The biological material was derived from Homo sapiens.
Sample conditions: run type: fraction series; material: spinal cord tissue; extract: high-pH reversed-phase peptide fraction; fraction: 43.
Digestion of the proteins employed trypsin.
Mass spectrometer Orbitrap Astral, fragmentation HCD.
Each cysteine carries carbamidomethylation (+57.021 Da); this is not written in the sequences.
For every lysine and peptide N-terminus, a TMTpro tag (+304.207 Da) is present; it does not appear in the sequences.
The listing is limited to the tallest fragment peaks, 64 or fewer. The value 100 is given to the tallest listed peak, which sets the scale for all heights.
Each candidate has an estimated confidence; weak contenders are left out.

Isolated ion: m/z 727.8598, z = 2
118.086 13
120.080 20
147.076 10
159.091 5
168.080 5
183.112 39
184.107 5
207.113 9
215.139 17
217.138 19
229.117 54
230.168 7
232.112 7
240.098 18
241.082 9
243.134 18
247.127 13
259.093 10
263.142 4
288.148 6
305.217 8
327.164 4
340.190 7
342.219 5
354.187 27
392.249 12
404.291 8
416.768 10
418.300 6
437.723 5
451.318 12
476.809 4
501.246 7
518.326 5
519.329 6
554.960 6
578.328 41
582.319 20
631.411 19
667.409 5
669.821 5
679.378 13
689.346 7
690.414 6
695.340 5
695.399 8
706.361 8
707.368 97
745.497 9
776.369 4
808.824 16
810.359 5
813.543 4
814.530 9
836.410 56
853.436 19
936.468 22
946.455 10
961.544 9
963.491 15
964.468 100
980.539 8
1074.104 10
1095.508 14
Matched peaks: 118.086 = y(1) +V; 247.127 = y(2) +E; 392.249 = b(1) +S; 578.328 = b(2) +W; 707.368 = b(3) +E; 836.410 = b(4) +E; 964.468 = b(5) +Q; 1095.508 = b(6) +M; 229.117 = y(2)-H2O; 946.455 = b(5)-H2O; 679.378 = a(3); 936.468 = a(5); 215.139 = internal IE-CO; 241.082 = internal EE-H2O; 243.134 = internal IE; 259.093 = internal EE; 159.091 = W immonium; 305.217 = whole tag
Proposed sequence: SWEEQMIEV
Confidence in the match: confident, 99%
Mods: only the fixed ones; Chemical formula: C58[13C]7H100N12[15N]2O21S; Calculated mass: 1453.7084 Da; Precursor error: -2.3 ppm; Intensity explained: 53%; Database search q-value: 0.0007; Protein: Transcription factor A, mitochondrial (TFAM, Q00059); Protein positions: 217-225; Neutral mass: 1453.705 Da